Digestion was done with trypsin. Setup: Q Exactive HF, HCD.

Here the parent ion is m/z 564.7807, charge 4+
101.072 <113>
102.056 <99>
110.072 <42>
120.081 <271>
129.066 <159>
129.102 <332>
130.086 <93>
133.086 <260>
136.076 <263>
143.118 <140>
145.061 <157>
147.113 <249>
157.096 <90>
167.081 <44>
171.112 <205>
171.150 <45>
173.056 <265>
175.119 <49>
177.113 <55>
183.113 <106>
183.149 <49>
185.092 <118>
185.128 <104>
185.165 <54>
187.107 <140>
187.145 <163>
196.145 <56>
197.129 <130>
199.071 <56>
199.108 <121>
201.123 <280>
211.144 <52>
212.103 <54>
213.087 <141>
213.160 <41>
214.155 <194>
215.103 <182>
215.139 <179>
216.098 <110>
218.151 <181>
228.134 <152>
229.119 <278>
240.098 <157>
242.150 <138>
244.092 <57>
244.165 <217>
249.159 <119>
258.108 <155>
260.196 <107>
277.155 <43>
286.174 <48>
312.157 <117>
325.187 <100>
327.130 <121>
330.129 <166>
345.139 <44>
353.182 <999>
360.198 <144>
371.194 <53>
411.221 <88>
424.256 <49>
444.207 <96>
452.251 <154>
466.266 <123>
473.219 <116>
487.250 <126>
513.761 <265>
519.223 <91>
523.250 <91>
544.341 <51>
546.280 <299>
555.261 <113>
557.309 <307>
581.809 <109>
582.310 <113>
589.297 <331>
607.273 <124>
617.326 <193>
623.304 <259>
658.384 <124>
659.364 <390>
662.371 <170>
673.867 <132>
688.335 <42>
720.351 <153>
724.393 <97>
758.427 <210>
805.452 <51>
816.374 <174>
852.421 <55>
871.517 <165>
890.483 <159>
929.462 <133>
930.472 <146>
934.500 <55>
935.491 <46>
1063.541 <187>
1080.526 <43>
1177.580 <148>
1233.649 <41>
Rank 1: IYSDAGIVQISPSSTNPDYTK, fairly confident
Elemental formula: C99H154N24O36; Calculated mass: 2255.0958 Da; Error: -0.9 ppm; Matched intensity: 14%; Cleavages seen: 7 of 20; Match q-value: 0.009; Observed mass: 2255.094 Da
Fragment annotation: 101.072 Imm-Q, 129.102 y1-H2O, 130.086 y1-NH3, 136.076 Imm-Y, 147.113 y1, 249.159 a2, 277.155 b2, 312.157 y5++, 411.221 y3, 555.261 y10++, 607.273 b6, 623.304 y5, 720.351 b7
Probably mixed in: IDVDAPDIDIHGPDAK, charge 3, m/z 564.28; its peaks: 218.151 y2, 229.119 b2, 487.250 y5, 852.421 y8, 1080.526 y10, 1177.580 y11